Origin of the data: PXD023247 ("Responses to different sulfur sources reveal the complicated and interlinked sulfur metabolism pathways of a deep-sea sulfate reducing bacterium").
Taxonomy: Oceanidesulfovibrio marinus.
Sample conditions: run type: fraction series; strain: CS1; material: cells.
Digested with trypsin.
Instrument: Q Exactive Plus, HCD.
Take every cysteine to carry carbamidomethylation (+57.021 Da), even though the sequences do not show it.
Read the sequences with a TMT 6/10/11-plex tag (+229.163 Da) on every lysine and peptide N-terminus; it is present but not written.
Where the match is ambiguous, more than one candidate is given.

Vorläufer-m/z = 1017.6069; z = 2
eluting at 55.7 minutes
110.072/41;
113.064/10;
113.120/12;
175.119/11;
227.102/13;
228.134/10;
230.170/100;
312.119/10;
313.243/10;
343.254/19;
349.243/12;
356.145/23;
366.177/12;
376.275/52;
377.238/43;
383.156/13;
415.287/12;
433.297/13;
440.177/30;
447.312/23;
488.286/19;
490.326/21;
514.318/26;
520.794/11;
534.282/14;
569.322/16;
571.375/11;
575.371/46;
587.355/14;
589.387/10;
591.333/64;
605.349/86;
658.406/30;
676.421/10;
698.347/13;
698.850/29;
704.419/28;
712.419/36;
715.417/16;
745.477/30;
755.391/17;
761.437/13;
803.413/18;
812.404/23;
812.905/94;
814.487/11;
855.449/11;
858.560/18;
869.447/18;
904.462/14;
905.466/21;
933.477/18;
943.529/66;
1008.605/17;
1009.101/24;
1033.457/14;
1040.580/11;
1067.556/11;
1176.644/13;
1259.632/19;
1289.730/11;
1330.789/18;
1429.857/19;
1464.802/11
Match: FLDVGTGSGILGIGAAK [0.99]
Precursor mass error: +3.2 ppm
Backbone bonds with an ion: 10 of 16
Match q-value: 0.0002
Source protein: Ribosomal protein L11 methyltransferase (prmA, A0ABX6ND59)
Protein positions: 169-185
Taxon: Oceanidesulfovibrio marinus
Measured neutral mass: 2033.199 Da
Ion assignments:
110.072/41 <unassigned>;
113.064/10 <unassigned>;
113.120/12 <unassigned>;
175.119/11 <unassigned>;
227.102/13 <unassigned>;
228.134/10 <int(GIG)>;
230.170/100 <cleaved tag>;
312.119/10 <unassigned>;
313.243/10 <unassigned>;
343.254/19 <unassigned>;
349.243/12 <a1>;
356.145/23 <unassigned>;
366.177/12 <unassigned>;
376.275/52 <y1>;
377.238/43 <b1>;
383.156/13 <unassigned>;
415.287/12 <unassigned>;
433.297/13 <unassigned>;
440.177/30 <unassigned>;
447.312/23 <y2>;
488.286/19 <unassigned>;
490.326/21 <b2>;
514.318/26 <unassigned>;
520.794/11 <unassigned>;
534.282/14 <unassigned>;
569.322/16 <unassigned>;
571.375/11 <unassigned>;
575.371/46 <y4>;
587.355/14 <unassigned>;
589.387/10 <unassigned>;
591.333/64 <unassigned>;
605.349/86 <b3>;
658.406/30 <unassigned>;
676.421/10 <a4>;
698.347/13 <unassigned>;
698.850/29 <unassigned>;
704.419/28 <b4>;
712.419/36 <unassigned>;
715.417/16 <unassigned>;
745.477/30 <y6>;
755.391/17 <unassigned>;
761.437/13 <b5>;
803.413/18 <unassigned>;
812.404/23 <unassigned>;
812.905/94 <unassigned>;
814.487/11 <unassigned>;
855.449/11 <unassigned>;
858.560/18 <y7>;
869.447/18 <unassigned>;
904.462/14 <unassigned>;
905.466/21 <unassigned>;
933.477/18 <unassigned>;
943.529/66 <unassigned>;
1008.605/17 <parent-H2O^2>;
1009.101/24 <parent-H2O^2 iso1>;
1033.457/14 <unassigned>;
1040.580/11 <unassigned>;
1067.556/11 <unassigned>;
1176.644/13 <b10>;
1259.632/19 <unassigned>;
1289.730/11 <b11>;
1330.789/18 <y13>;
1429.857/19 <y14>;
1464.802/11 <unassigned>
Apparently also in the isolation window: ANVPTPEELLNIDYSMPQQGWM[Oxidation]DR [z=3] - 175.119 y1 | 514.318 b3 | 712.419 b5 | 1033.457 y8 | 1067.556 b8